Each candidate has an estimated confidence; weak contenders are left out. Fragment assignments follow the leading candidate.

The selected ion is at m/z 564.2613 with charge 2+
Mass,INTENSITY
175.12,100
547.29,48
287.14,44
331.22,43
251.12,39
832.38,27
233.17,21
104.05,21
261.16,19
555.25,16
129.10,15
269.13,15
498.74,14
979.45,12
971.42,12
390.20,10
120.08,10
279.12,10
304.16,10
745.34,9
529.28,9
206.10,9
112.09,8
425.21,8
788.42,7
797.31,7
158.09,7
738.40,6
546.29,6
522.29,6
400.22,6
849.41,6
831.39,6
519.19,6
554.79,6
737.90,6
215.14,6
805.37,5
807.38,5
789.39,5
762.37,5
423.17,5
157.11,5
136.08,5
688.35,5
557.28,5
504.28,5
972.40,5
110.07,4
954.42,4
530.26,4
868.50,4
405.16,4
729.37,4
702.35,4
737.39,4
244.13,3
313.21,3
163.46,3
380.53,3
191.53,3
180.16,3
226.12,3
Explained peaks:
175.12	y1
331.22	y2
762.37	y6
849.41	y7
425.21	y7 2+
498.74	y8 2+
279.12	b2
423.17	b4
797.31	b7
157.11	y1-H2O
158.09	y1-NH3
313.21	y2-H2O
557.28	y4-NH3
745.34	y6-NH3
831.39	y7-H2O
832.38	y7-NH3
979.45	y8-NH3
405.16	b4-H2O
251.12	a2
555.25	precursor-H2O 2+
104.05	imm. M
112.09	imm. R-NH3
120.08	imm. F
Peptide matches:
1. MFSGMQDRR, probability 99%
Molecular formula: C45H74N16O14S2
Error: +6.1 ppm
Backbone bonds with an ion: 6 of 8
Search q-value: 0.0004
From protein: Oxidoreductase, short chain dehydrogenase/reductase family (DVU_3137, Q726H1)
Residues: 1-9
Species: Nitratidesulfovibrio vulgaris
Observed mass: 1126.508 Da
Order not fixed by the main ion series: M5-D7

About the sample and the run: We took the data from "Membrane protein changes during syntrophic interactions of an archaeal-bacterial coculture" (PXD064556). Species listed for the study: Nitratidesulfovibrio vulgaris str. Hildenborough and Methanococcus maripaludis S2. Conditions of this sample: material: whole cells; medium: CCMA medium, anaerobic, 37 °C; time: stationary phase. The digest was prepared with trypsin. Instrument: Orbitrap Exploris 480, HCD.